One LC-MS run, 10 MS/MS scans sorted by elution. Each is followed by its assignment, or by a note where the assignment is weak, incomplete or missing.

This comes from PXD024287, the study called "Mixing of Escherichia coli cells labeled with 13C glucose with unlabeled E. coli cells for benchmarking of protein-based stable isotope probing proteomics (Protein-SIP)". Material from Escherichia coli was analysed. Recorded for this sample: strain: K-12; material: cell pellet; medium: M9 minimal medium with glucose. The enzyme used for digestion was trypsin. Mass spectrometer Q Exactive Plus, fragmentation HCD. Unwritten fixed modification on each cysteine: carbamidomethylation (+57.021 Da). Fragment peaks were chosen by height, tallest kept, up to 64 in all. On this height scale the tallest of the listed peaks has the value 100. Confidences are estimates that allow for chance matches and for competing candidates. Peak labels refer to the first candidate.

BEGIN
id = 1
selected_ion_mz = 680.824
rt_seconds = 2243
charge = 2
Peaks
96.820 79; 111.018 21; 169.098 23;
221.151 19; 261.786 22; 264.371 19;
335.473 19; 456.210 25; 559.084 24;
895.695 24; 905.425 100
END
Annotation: b(2) at 169.098, b(5) at 456.210, y(9) at 905.425
ID: APTGEPAAAAEM[Oxidation]TK, 0.60; anything else, 0.40
Precursor neutral mass: 1359.633 Da

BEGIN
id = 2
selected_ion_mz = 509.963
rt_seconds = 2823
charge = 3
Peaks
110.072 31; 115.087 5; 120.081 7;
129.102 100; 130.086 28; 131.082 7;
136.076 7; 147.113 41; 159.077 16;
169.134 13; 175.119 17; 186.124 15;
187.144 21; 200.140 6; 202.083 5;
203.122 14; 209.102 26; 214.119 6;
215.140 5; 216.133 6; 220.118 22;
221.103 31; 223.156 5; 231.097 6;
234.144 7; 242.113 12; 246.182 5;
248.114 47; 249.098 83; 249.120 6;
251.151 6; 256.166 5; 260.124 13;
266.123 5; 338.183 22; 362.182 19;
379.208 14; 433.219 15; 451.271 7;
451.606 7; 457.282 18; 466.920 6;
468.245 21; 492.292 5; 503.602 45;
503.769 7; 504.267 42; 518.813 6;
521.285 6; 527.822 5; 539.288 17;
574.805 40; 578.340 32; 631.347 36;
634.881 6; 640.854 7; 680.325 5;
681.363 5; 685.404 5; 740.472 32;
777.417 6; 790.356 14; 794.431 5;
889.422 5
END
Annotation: y(1)-H2O at 129.102, y(1)-NH3 at 130.086, a(2) at 131.082, y(1) at 147.113, b(2) at 159.077, b(3)-H2O at 242.113, y(2) at 246.182, b(3) at 260.124, y(10)-H2O^2+ at 518.813, y(10)^2+ at 527.822, y(11)^2+ at 578.340, y(12)^2+ at 634.881, y(13)^2+ at 685.404, y(7) at 740.472
ID: TGTLTEGKPQVVAVK, 0.99
Modifications: none | Precursor neutral mass: 1526.867 Da
Looks chimeric with: QHIAALGRPDFSSK (3+), giving y(2) at 234.144, b(2) at 266.123, b(3) at 379.208, y(4) at 468.245, b(5) at 521.285, y(6) at 680.325

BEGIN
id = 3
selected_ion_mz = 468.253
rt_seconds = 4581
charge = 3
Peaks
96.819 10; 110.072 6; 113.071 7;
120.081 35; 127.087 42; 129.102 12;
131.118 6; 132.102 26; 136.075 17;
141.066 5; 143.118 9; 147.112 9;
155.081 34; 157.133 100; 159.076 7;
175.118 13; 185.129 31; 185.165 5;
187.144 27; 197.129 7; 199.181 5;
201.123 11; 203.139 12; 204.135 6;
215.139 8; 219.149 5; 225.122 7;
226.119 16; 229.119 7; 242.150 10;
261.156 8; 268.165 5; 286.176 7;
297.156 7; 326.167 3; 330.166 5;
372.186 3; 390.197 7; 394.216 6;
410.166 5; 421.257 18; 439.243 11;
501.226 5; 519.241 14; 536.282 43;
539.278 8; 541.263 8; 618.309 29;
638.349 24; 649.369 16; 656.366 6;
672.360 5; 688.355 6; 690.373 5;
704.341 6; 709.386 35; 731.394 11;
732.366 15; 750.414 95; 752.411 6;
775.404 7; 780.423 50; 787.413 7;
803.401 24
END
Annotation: y(1)-H2O at 129.102, b(2)-H2O at 141.066, y(1) at 147.112, b(2) at 159.076, y(2) at 204.135, y(3) at 261.156, y(4)-H2O at 372.186, y(4) at 390.197, y(5)-H2O at 501.226, y(5) at 519.241, b(6)-H2O at 541.263, y(6) at 618.309, b(7) at 672.360, y(7) at 731.394
ID: ASEISALIVEEGGK, 0.90
Modifications: none | Precursor neutral mass: 1401.737 Da
Looks chimeric with: AITIDFVR (2+), giving y(1) at 175.118, b(2) at 185.129, b(3) at 286.176, y(3) at 421.257, y(4) at 536.282, y(5) at 649.369, y(6) at 750.414

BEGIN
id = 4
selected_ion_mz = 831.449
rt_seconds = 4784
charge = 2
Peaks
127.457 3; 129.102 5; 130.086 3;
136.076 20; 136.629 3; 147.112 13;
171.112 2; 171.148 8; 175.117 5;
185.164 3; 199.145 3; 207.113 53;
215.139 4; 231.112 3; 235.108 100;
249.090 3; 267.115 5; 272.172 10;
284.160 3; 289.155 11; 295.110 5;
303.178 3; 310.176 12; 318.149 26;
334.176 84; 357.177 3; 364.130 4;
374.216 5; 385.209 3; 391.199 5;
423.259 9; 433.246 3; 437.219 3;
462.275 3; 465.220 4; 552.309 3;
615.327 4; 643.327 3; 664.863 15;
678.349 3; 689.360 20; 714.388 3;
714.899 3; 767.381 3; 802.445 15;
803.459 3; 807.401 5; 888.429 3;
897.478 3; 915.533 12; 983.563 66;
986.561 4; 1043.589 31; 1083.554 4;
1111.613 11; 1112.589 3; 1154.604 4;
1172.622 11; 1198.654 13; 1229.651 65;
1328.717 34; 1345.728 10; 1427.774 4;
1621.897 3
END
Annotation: y(1)-H2O at 129.102, y(1)-NH3 at 130.086, Imm-Y at 136.076, y(1) at 147.112, internal-VV-CO at 171.148, internal-VV at 199.145, a(2) at 207.113, b(2) at 235.108, y(2) at 310.176, b(3) at 334.176, internal-VVGE at 385.209, y(3) at 423.259, b(4) at 433.246, y(4) at 552.309, y(11)^2+ at 615.327, y(12)^2+ at 664.863, y(5) at 689.360, y(13)^2+ at 714.388, y(6) at 802.445, y(7) at 915.533, y(8) at 986.561, y(9) at 1043.589, y(10)-H2O at 1154.604, y(10) at 1172.622, y(11) at 1229.651, y(12) at 1328.717, y(13) at 1427.774
ID: AYVVGEGALIHELYK, 0.99
Modifications: none | Precursor neutral mass: 1660.883 Da

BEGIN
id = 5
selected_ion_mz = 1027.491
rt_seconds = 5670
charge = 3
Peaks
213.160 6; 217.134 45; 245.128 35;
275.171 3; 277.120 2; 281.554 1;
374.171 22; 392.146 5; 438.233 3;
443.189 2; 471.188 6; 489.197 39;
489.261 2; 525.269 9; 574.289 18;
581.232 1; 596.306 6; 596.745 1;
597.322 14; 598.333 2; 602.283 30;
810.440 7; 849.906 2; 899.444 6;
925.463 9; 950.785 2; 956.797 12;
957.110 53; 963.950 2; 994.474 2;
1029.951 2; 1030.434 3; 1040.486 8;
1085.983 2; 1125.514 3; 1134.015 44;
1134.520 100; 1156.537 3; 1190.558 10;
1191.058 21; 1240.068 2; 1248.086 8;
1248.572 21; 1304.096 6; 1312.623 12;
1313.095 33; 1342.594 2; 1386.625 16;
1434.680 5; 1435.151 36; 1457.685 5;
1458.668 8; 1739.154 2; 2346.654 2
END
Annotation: b(2) at 213.160, y(2) at 275.171, internal-PFE at 374.171, internal-FED at 392.146, y(3) at 438.233, internal-PFED at 489.197, y(4) at 525.269, y(5) at 596.306, internal-PFEDL at 602.283, y(7) at 810.440, y(8) at 925.463, y(9) at 1040.486, y(20)-NH3^2+ at 1125.514, y(20)^2+ at 1134.015, y(20)^2+ M+1 at 1134.520, y(21)^2+ at 1190.558, y(21)^2+ M+1 at 1191.058, y(22)^2+ at 1248.086, y(23)-NH3^2+ at 1304.096, b(24)-H2O^2+ at 1313.095, y(25)^2+ at 1434.680, b(26)-H2O^2+ at 1458.668
ID: LVPFEDLPDEEVGSRELDDDTLASYQK, 0.90
Modifications: none | Precursor neutral mass: 3079.451 Da

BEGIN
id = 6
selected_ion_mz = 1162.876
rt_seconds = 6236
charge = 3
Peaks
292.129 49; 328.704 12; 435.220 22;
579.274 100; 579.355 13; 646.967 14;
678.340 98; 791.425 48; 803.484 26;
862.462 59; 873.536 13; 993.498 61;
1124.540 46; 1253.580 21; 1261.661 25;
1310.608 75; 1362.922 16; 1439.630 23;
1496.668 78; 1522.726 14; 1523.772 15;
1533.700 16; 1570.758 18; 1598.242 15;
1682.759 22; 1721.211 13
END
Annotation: b(2) at 292.129, y(5) at 435.220, y(7) at 579.274, y(8) at 678.340, y(9) at 791.425, y(10) at 862.462, y(11) at 993.498, y(12) at 1124.540, y(13) at 1253.580, y(14) at 1310.608, y(15) at 1439.630, y(16) at 1496.668, y(31)^2+ at 1533.700, b(14) at 1570.758, y(32)^2+ at 1598.242, y(18) at 1682.759
ID: YQEGSVQTDVLHNVSFSVGEGEMMAIVGSSGSGK, 0.90
Modifications: none | Precursor neutral mass: 3485.606 Da

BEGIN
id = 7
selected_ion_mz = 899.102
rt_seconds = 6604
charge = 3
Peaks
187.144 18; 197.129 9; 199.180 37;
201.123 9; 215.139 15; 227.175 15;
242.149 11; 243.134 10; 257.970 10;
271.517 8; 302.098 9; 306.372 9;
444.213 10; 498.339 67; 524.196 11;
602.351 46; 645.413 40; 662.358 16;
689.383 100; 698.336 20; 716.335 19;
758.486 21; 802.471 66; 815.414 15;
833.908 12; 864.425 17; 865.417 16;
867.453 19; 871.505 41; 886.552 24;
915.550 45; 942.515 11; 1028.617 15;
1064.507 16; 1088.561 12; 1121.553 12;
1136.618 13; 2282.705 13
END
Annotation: a(2) at 187.144, b(2)-H2O at 197.129, internal-LI-CO at 199.180, internal-VT at 201.123, b(2) at 215.139, internal-LI at 227.175, internal-EL at 243.134, y(6) at 602.351, y(7) at 689.383, b(7)-H2O at 698.336, b(7) at 716.335, y(8) at 802.471, b(8) at 815.414, y(24)^3+ at 865.417, y(9) at 915.550, y(10) at 1028.617
ID: TICAGNVVTGEM[Oxidation]CEELILSGADIVK, 0.90
Modifications: oxidation on M12 | Precursor neutral mass: 2694.284 Da

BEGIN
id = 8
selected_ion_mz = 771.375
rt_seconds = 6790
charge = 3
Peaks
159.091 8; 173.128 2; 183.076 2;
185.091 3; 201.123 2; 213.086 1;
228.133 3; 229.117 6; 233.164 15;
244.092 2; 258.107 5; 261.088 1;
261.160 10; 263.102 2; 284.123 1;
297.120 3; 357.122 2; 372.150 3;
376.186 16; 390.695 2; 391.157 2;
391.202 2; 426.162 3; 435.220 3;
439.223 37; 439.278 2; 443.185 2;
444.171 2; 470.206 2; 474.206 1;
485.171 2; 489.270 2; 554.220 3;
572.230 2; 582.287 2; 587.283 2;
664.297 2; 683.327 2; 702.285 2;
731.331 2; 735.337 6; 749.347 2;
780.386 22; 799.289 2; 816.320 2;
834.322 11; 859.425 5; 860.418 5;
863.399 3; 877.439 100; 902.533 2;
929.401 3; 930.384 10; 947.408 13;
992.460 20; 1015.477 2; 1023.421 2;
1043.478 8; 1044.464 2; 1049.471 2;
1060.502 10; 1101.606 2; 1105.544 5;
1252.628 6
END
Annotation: b(2)-H2O at 183.076, internal-DP-CO at 185.091, internal-DL-CO at 201.123, internal-DP at 213.086, internal-DL at 229.117, internal-IF-CO at 233.164, internal-NE at 244.092, internal-EQ at 258.107, internal-IF at 261.160, internal-FD at 263.102, b(3)-H2O at 297.120, internal-NEQ at 372.150, internal-FDL at 376.186, y(7)^2+ at 390.695, b(4)-H2O at 426.162, y(4) at 435.220, y(8)^2+ at 439.223, internal-ANEQ at 443.185, b(4) at 444.171, internal-FDLI at 489.270, b(5)-H2O at 554.220, b(5) at 572.230, y(5) at 582.287, y(6) at 683.327, y(7) at 780.386, b(7)-H2O at 816.320, b(7) at 834.322, y(8)-H2O at 859.425, y(8)-NH3 at 860.418, y(8) at 877.439, b(8)-H2O at 929.401, b(8)-NH3 at 930.384, b(8) at 947.408, y(9) at 992.460, b(9)-NH3 at 1043.478, b(9) at 1060.502, y(10) at 1105.544, y(11) at 1252.628
ID: EANEQFDLIFIDPPTFSNSK, 0.99
Modifications: none | Precursor neutral mass: 2311.103 Da

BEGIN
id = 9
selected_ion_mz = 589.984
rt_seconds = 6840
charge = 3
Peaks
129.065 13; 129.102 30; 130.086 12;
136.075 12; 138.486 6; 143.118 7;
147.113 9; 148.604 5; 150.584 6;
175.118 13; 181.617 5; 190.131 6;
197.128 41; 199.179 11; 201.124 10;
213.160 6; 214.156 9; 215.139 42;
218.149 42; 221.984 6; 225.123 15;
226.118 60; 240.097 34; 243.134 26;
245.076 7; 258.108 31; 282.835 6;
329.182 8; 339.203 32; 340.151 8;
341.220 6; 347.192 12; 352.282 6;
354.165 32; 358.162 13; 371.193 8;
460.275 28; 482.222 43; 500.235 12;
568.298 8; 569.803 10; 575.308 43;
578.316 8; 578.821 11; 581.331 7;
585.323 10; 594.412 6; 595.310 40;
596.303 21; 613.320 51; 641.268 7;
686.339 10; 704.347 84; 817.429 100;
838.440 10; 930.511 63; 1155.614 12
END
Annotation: y(1)-H2O at 129.102, y(1)-NH3 at 130.086, y(1) at 147.113, y(2)-NH3 at 201.124, a(2) at 215.139, y(2) at 218.149, b(2)-H2O at 225.123, internal-PQ at 226.118, internal-EQ-H2O at 240.097, b(2) at 243.134, internal-ED at 245.076, internal-EQ at 258.108, y(3)-H2O at 329.182, internal-QLP at 339.203, internal-LED-H2O at 340.151, y(3) at 347.192, b(3)-H2O at 354.165, internal-LED at 358.162, internal-LEQ at 371.193, y(4) at 460.275, b(4)-H2O at 482.222, b(4) at 500.235, y(10)-NH3^2+ at 569.803, y(5) at 575.308, y(10)^2+ at 578.316, y(10)^2+ M+1 at 578.821, internal-PQLLE at 581.331, a(5) at 585.323, b(5)-H2O at 595.310, b(5) at 613.320, y(6)-H2O at 686.339, y(6) at 704.347, y(7) at 817.429, b(7) at 838.440, y(8) at 930.511, y(10) at 1155.614
ID: ELEQLPQLLEDLEAK, 0.99
Modifications: none | Precursor neutral mass: 1766.930 Da

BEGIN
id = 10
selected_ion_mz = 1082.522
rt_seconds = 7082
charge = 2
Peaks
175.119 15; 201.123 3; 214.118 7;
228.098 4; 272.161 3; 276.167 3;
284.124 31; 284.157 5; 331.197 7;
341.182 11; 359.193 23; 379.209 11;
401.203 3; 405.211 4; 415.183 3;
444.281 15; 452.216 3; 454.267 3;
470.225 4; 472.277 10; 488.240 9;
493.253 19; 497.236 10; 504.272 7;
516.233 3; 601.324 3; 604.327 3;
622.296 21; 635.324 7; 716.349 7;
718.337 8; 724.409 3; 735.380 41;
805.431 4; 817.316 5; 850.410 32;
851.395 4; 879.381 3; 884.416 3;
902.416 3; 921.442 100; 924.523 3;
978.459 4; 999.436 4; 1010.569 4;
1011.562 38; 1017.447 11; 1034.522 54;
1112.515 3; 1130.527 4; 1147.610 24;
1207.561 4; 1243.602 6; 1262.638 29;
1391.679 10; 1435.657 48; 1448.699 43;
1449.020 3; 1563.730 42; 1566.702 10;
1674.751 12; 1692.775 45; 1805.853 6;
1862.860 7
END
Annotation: y(1) at 175.119, b(2) at 201.123, internal-TGI at 272.161, b(3)-H2O at 284.157, a(4) at 331.197, b(4)-H2O at 341.182, b(4) at 359.193, y(3) at 379.209, internal-TGIE at 401.203, internal-GIED at 415.183, a(5) at 444.281, b(5)-H2O at 454.267, b(5) at 472.277, y(4) at 493.253, b(6) at 601.324, y(5) at 622.296, b(7) at 716.349, y(6) at 735.380, y(7) at 850.410, b(9) at 902.416, y(8) at 921.442, b(10)-H2O at 999.436, b(10) at 1017.447, y(9) at 1034.522, b(11)-H2O at 1112.515, b(11) at 1130.527, y(10) at 1147.610, b(12) at 1243.602, y(11) at 1262.638, y(12) at 1391.679, y(13) at 1448.699, y(14) at 1563.730, y(15)-H2O at 1674.751, y(15) at 1692.775, y(16) at 1805.853, y(17) at 1862.860
ID: ISTGIEDGEDLIADLENGFR, 0.99
Modifications: none | Precursor neutral mass: 2163.029 Da